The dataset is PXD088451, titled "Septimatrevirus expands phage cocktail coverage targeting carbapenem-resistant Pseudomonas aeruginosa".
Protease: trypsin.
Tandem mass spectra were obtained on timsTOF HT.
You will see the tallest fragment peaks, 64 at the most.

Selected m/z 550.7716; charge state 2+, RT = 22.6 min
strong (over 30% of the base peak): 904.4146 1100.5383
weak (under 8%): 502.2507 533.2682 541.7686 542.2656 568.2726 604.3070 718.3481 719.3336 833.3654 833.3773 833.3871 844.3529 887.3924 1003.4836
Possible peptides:
  PVADNATAEGR (prob. 0.99)
Elemental formula: C44H73N15O18
Theoretical neutral mass: 1099.5258 Da
Precursor mass error: +2.6 ppm
Matched intensity: 97%
Measured neutral mass: 1099.529 Da
Order taken from the database: T7-R11
Matched peaks: y5 at 533.27 | y6 at 604.31 | y7 at 718.35 | y8 at 833.38 | y9 at 904.41 | y10 at 1003.48 | y10^2 at 502.25 | b6 at 568.27 | y9-NH3 at 887.39 | prec-H2O^2 at 541.77 | prec at 1100.54 | prec-H2O^2 13C at 542.27